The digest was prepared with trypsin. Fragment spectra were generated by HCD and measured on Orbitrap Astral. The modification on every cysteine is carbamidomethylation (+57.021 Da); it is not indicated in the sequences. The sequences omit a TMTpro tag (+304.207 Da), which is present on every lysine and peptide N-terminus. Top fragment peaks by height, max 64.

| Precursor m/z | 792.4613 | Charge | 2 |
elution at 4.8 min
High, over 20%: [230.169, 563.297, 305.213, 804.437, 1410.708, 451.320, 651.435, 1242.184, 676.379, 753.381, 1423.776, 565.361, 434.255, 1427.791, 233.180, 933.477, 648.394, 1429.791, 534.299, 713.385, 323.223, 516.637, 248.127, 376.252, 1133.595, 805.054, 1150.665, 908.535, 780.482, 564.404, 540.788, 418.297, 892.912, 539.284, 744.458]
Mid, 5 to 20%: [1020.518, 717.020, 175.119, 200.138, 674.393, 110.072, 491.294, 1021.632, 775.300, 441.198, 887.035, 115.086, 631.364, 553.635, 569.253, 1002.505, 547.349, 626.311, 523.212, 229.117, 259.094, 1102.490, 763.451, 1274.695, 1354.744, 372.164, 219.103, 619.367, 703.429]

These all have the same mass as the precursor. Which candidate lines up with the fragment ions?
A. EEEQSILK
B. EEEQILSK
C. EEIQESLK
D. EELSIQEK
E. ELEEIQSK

Answer C: EEIQESLK. A count of matched b and y ions gives 8 for A, 8 for B, 14 for C, 8 for D and 7 for E.

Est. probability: 0.99
Annotation: intact tag (305.213) | b1 (434.255) | y1 (451.320) | b2 (563.297) | y2 (564.404) | a3 (648.394) | y3 (651.435) | b3 (676.379) | y4-NH3 (763.451) | y4 (780.482) | b4 (804.437) | y5 (908.535) | b5 (933.477) | b6-H2O (1002.505) | b6 (1020.518) | y6 (1021.632) | b7 (1133.595) | y7 (1150.665)